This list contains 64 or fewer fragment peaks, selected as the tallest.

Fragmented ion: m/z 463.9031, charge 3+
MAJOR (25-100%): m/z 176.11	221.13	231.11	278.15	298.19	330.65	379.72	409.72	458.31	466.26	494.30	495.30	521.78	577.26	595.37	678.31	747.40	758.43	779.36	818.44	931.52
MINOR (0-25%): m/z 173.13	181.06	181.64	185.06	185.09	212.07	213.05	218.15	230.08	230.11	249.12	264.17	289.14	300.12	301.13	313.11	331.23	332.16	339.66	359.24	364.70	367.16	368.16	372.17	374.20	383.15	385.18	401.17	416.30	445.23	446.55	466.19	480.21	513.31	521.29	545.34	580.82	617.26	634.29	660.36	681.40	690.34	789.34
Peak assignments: 416.30 y3, 545.34 y4, 660.36 y5, 747.40 y6, 374.20 y6++, 818.44 y7, 409.72 y7++, 931.52 y8, 466.26 y8++, 580.82 y10++, 230.08 b2, 264.17 y4-H2O++, 521.29 y9-H2O++, 521.78 y9-NH3++, 212.07 b2-H2O, 213.05 b2-NH3, 313.11 b3-H2O
Interpretation: DNTQLASDELRK - 99%
Mods: none
Elemental formula: C56H96N18O23
Matched intensity: 25%
Bond coverage: 7 of 11
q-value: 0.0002
Source protein: Syntaxin PEP12 (PEP12, P32854)
Organism: Saccharomyces cerevisiae
Observed mass: 1388.687 Da
Peptide ends: one end was not made by the enzyme
Residues whose order the peaks leave open: D1-N2, T3-Q4, L10-K12

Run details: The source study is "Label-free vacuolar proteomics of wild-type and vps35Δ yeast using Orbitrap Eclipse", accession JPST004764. This sample is of Saccharomyces cerevisiae origin. Vacuole isolation from stationary-phase cells; digestion with the Preomics iST kit; label-free DDA on an Orbitrap Eclipse with FAIMS (-45/-65 V); Proteome Discoverer search against UniProt yeast, 1% FDR. Sample conditions: strain: BY4741; material: isolated vacuoles; genotype: vps35 deletion; time: stationary phase. The digesting enzyme was trypsin. Instrument = Orbitrap Eclipse; fragmentation = HCD.